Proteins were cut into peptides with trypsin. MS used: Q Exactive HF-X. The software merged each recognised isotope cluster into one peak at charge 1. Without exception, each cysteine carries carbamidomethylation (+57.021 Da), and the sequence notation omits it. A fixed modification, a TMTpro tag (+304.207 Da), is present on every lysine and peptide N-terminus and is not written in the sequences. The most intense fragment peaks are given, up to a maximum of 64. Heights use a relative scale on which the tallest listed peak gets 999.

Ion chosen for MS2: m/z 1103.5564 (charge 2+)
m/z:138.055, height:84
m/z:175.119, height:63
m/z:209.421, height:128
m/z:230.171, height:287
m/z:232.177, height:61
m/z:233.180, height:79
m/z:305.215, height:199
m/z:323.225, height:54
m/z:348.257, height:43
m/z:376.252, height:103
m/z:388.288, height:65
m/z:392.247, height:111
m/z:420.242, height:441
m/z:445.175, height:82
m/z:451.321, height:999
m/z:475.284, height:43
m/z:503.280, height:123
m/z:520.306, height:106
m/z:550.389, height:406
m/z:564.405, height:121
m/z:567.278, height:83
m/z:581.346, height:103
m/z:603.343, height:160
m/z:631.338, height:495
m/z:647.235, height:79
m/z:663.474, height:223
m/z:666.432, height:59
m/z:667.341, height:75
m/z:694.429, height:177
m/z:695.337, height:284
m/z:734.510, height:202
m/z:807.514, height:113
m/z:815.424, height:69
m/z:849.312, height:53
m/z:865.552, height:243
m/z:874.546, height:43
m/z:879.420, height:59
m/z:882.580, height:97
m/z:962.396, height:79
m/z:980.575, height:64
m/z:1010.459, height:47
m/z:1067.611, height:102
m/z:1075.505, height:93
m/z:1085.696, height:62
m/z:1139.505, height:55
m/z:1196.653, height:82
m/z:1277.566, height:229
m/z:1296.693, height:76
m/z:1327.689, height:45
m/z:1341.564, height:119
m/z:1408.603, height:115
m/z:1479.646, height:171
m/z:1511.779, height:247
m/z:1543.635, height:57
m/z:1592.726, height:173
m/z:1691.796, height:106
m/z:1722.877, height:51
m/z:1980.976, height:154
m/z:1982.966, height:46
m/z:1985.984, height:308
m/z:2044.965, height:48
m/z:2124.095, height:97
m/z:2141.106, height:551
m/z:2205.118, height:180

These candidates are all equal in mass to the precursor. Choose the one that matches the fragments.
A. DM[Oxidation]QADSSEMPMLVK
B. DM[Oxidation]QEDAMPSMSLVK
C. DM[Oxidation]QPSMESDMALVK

Candidate C, DM[Oxidation]QPSMESDMALVK.

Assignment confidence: 99%
Fragment matches: 451.321 (y1), 550.389 (y2), 663.474 (y3), 734.510 (y4), 865.552 (y5), 980.575 (y6), 1067.611 (y7), 1196.653 (y8), 1327.689 (y9), 1511.779 (y11), 420.242 (b1), 567.278 (b2), 695.337 (b3), 879.420 (b5), 1010.459 (b6), 1139.505 (b7), 1341.564 (b9), 1543.635 (b11), 1722.877 (y13-CH4SO), 503.280 (b2-CH4SO), 631.338 (b3-CH4SO), 815.424 (b5-CH4SO), 1075.505 (b7-CH4SO), 1277.566 (b9-CH4SO), 1408.603 (b10-CH4SO), 1479.646 (b11-CH4SO), 1592.726 (b12-CH4SO), 1691.796 (b13-CH4SO), 392.247 (a1), 667.341 (a3), 445.175 (PSME internal), 647.235 (PSMESD internal), 305.215 (tag ion)